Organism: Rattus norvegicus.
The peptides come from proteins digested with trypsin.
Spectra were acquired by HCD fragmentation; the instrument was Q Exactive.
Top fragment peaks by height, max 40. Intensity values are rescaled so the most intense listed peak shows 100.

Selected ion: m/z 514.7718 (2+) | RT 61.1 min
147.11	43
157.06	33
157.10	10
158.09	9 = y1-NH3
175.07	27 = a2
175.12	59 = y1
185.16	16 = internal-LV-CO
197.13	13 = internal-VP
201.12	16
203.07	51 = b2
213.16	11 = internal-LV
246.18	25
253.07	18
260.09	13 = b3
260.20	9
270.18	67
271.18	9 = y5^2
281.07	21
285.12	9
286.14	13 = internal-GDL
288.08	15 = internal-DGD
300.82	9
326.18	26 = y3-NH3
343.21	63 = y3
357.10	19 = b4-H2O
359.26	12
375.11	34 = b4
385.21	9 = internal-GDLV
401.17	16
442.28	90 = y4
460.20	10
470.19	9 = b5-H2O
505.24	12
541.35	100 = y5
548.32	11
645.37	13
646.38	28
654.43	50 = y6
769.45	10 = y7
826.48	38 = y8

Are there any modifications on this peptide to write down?
No, nothing to report.

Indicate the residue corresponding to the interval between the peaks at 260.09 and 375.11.
It works out to 115.02, which fits aspartate (D) (residue mass 115.03).

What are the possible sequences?
1. SDGDLVVPAR (0.99)

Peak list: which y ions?
y1, y3, y4, y5, y6, y7 and y8.

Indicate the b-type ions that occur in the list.
b2, b3 and b4.

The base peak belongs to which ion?
The signal at m/z 541.35 is annotated y5: the last 5 residues (VVPAR), charge 1+.

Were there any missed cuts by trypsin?
Zero missed sites.